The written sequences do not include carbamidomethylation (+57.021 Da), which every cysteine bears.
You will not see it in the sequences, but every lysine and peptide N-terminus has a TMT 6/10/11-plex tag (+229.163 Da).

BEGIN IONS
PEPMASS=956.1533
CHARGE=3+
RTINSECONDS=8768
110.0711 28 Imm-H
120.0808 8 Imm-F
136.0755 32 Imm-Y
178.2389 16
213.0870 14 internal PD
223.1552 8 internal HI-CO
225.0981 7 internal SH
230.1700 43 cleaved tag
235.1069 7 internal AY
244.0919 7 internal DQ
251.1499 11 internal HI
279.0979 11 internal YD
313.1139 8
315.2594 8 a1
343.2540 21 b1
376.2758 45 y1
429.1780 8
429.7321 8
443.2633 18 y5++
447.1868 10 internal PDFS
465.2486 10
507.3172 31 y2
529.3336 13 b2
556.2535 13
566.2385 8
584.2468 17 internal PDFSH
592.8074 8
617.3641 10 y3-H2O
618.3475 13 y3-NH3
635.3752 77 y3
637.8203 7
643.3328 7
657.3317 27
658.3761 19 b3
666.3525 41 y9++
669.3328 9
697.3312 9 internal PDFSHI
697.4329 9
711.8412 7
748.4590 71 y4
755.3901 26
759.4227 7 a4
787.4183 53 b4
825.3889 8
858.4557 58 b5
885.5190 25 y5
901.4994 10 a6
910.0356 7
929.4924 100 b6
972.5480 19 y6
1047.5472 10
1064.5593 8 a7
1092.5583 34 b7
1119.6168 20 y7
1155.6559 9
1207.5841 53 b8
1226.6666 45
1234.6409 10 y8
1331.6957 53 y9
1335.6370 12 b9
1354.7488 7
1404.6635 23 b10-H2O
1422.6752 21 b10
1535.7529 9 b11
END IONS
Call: LWEEAAYDQSLPDFSHIQMK (prob. 0.99)
Modified residues: only the fixed ones
Chemical formula: C125[13C]8H198N28[15N]2O38S
Error: -1.1 ppm
Share of listed intensity explained: 81%
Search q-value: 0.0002
Protein: Barttin CLCNK type accessory subunit beta (BSND, A0ABI7ZR43)
Organism: Felis catus

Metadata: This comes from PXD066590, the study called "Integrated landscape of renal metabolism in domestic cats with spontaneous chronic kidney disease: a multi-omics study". Organism: Felis catus. Recorded for this sample: material: kidney medulla. Protease used: trypsin. Spectra were acquired on Orbitrap Fusion Lumos.